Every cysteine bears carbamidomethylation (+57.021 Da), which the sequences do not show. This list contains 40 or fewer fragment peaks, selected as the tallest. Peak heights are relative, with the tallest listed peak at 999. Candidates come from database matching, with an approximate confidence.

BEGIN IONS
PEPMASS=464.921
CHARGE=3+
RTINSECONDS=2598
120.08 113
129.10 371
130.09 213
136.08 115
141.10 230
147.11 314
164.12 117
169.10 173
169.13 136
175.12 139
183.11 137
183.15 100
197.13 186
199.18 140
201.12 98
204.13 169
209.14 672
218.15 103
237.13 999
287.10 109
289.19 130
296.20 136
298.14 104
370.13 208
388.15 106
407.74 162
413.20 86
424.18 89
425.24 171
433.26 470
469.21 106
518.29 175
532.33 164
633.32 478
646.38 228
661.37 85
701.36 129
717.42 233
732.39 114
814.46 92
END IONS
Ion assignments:
237.13: b(2)
209.14: a(2)
633.32: y(6)
433.26: b(4)
129.10: y(1)-H2O
147.11: y(1)
130.09: y(1)-NH3
197.13: internal VP
518.29: y(5)
425.24: internal PVVE
532.33: b(5)
183.11: internal TV-H2O
296.20: internal VPV
169.13: internal VP-CO
732.39: y(7)
287.10: internal N[Deamidated]GN
388.15: internal N[Deamidated]GNT
201.12: internal TV
661.37: b(6)
Possible peptides:
1. HVPVVEVN[Deamidated]GNTVK | confident, 99%
Cleavages seen: 7 of 12; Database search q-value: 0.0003; Source protein: Desulfoferrodoxin/neelaredoxin (TDE_1754, Q73LV8); Taxon: Treponema denticola; Observed mass: 1391.741 Da; Residues the ladder does not order: H1-V2, P3-V4, G9-V12

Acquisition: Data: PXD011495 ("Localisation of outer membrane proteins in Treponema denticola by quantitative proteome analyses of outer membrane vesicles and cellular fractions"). Sample source (organism): Treponema denticola ATCC 35405. Label-free proteomics of Treponema denticola outer membrane vesicles and cellular fractions to localise outer membrane proteins and lipoproteins. Whole cell samples are compared with other fractions across replicates. Sample details: strain: ATCC 35405. Enzyme: trypsin. Mass spectrometer Q Exactive, fragmentation HCD.